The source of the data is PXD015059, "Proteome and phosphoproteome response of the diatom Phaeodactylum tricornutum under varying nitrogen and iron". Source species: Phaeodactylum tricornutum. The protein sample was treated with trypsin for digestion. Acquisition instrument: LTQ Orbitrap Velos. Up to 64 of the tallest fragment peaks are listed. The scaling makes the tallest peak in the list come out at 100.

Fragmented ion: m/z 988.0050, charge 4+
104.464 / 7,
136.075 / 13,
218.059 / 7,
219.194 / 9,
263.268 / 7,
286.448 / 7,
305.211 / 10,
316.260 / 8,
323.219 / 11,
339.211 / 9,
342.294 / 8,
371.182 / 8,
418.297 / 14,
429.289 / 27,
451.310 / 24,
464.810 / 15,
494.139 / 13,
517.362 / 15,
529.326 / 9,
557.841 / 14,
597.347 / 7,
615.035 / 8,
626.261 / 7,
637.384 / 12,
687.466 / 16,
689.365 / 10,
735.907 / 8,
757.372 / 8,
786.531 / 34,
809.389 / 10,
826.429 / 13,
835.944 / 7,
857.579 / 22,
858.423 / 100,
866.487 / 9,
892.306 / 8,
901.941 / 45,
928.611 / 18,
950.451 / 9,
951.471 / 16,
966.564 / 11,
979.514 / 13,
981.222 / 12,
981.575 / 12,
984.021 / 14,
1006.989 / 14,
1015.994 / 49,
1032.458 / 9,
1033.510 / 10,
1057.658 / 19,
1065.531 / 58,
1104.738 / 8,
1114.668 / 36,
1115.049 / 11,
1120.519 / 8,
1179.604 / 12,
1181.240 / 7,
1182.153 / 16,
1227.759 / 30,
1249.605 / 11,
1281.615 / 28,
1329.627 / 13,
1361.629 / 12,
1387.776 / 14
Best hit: [iTRAQ8plex]-LVGLVAAEGLC[Carbamidomethyl]GM[Oxidation]EVVEVSPPYDHADITSLM[Oxidation]ALR, almost certain
Molecular formula: C165[13C]7H282N43[15N]O55S3
Monoisotopic mass: 3947.9990 Da
Precursor mass error: -2.0 ppm
Backbone bonds with an ion: 17 of 33
From protein: Agmatinase (PHATRDRAFT_40880, B7GCN5)
Protein positions: 354-387
Observed mass: 3947.991 Da
Residues the ladder does not order: G3-L4, G12-M13, P20-R34
What each peak is: 858.423 y15++, 901.941 y16++, 951.471 y17++, 1015.994 y18++, 1065.531 y19++, 1115.049 y20++, 1179.604 y21++, 1281.615 y23++, 1361.629 y24++, 418.297 b1, 517.362 b2, 687.466 b4, 786.531 b5, 857.579 b6, 928.611 b7, 1057.658 b8, 1114.668 b9, 1227.759 b10, 1387.776 b11, 689.365 y6-NH3, 826.429 y15-CH4SO++, 1006.989 y18-H2O++, 1249.605 y23-CH4SO++, 1329.627 y24-CH4SO++, 218.059 internal C[Carbamidomethyl]G, 494.139 internal C[Carbamidomethyl]GM[Oxidation]E, 136.075 imm. Y, 305.211 whole tag